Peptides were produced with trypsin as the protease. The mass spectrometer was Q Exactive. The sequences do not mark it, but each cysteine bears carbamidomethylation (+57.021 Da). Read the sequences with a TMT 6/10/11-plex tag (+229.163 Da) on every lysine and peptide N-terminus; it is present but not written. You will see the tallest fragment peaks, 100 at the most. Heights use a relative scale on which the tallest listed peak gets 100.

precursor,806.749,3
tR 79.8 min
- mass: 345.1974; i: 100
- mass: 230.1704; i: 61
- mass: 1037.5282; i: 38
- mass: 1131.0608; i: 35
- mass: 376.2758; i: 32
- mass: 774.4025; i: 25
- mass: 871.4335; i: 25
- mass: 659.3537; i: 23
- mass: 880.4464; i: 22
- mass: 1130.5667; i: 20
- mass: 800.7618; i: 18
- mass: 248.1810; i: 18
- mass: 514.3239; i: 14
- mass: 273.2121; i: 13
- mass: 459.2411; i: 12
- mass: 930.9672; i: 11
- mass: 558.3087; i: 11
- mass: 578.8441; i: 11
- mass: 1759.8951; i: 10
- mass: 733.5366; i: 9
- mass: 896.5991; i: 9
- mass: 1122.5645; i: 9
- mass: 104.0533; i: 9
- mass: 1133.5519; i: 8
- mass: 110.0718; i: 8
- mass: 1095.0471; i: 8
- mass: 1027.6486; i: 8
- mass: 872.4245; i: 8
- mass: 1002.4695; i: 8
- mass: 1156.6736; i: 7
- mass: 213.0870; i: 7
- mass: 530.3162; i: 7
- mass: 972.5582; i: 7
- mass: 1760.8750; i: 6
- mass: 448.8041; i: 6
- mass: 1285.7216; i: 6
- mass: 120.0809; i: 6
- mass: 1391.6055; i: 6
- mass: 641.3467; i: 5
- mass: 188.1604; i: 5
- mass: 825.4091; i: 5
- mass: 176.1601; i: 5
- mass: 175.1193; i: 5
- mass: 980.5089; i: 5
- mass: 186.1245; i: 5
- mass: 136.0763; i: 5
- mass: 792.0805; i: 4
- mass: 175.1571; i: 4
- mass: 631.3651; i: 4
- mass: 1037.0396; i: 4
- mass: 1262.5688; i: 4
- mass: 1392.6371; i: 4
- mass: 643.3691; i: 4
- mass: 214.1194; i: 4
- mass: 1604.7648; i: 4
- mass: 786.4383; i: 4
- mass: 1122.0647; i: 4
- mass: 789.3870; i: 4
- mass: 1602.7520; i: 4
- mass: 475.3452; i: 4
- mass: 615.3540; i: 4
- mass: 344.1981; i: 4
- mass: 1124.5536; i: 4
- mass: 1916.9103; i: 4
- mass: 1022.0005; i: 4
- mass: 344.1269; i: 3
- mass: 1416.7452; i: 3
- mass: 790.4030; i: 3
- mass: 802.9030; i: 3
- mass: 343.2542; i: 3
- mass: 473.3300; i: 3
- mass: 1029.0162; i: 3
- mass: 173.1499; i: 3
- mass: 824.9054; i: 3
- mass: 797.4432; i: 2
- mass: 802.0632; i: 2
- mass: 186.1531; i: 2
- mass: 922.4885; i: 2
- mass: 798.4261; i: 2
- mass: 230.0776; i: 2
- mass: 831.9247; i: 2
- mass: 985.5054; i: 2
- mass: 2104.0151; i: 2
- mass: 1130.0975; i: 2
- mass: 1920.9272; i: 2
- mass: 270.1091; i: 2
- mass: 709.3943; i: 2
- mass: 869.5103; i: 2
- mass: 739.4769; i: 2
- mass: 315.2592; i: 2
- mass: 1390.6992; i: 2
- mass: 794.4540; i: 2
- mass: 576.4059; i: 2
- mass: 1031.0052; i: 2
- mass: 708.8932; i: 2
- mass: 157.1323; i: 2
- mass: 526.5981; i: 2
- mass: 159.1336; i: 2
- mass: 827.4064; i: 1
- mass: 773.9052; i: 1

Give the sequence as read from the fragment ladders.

Precursor m/z 806.749 at 3+ works out to 2417.225 Da neutral mass.

y ions read from the C-terminal end; the starting point is water plus a proton (19.018):
y1 376.2758: +357.2580 = K(+229.16)
y2 733.5366: +357.2608 = K(+229.16)
y3 896.5991: +163.0625 = Y
y4 1027.6486: +131.0495 = M
y5 1156.6736: +129.0250 = E
y6 1285.7216: +129.0480 = E
y7 1416.7452: +131.0236 = M
Mass difference, last y ion to MH+: 1001.49 = unidentified residues

The b series goes from the N-terminus, and its starting value is a proton (1.007):
b1 345.1974: +344.1901 = a gap consistent with D, after taking off the terminal +229.16
b2 459.2411: +114.0437 = N
b3 558.3087: +99.0676 = V
b4 659.3537: +101.0450 = T
b6 871.4335: +212.0798 = a gap consistent with D + P
b7 1002.4695: +131.0360 = M
b9 1262.5688: +260.0993 = a gap consistent with E + M, or P + Y
b10 1391.6055: +129.0367 = E

That gives <gap 344.1901>NVT<gap 212.0798>MMEEMYKK; these steps do not settle the rest.

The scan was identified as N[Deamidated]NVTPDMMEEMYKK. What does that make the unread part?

[TMT6plex]-N[Deamidated] accounts for the 344.1901 gap (calc. 344.190).
PD accounts for the 212.0798 gap (calc. 212.080).
Calculated mass 2417.225 Da; observed 2417.225 Da.

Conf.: very high
Peak annotations:
104.0533 → immonium M
136.0763 → immonium Y
186.1245 → internal-NV-CO
213.0870 → internal-PD
214.1194 → internal-NV
230.1704 → tag ion
344.1269 → internal-PDM
345.1974 → b1
376.2758 → y1
448.8041 → y3^2
459.2411 → b2
514.3239 → y4^2
530.3162 → a3
558.3087 → b3
578.8441 → y5^2
631.3651 → a4
641.3467 → b4-H2O
643.3691 → y6^2
659.3537 → b4
708.8932 → y7^2
709.3943 → y7^2 isotope
733.5366 → y2
774.4025 → y8^2
831.9247 → y9^2
871.4335 → b6
880.4464 → y10^2
896.5991 → y3
930.9672 → y11^2
980.5089 → y12^2
1002.4695 → b7
1022.0005 → b13^2
1027.6486 → y4
1029.0162 → y13-NH3^2
1037.5282 → y13^2
1156.6736 → y5
1262.5688 → b9
1285.7216 → y6
1391.6055 → b10
1416.7452 → y7
1759.8951 → y10